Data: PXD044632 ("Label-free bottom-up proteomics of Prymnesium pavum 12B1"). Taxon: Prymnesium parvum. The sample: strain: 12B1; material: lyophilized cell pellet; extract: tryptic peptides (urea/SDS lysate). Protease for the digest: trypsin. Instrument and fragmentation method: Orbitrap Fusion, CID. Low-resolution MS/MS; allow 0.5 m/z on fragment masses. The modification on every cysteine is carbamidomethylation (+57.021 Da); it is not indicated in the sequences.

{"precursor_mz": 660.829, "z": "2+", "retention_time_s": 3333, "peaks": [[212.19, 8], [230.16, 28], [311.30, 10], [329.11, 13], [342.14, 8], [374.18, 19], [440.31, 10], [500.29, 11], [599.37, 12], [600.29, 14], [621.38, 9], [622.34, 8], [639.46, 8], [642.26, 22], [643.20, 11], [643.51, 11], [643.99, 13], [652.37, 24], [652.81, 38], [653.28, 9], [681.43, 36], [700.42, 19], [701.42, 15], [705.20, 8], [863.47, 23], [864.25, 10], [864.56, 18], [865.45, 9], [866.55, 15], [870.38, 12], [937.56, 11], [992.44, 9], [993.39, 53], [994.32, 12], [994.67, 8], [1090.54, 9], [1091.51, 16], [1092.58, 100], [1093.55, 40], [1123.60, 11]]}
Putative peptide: TKVEYTFGYGR - very strong, 99%
Mods: none | Matched intensity: 27% | Backbone bonds with an ion: 5 of 10 | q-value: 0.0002 | Observed mass: 1319.643 Da | Order not shown by the fragments: T1-K2, F7-R11
Identified fragments:
mz,ion
212.19,b2-H2O
230.16,b2
311.30,b3-H2O or b5++
329.11,b3
440.31,b4-H2O
599.37,y5
621.38,b5
652.81,precursor-NH3++
700.42,y6
863.47,y7
992.44,y8
1091.51,y9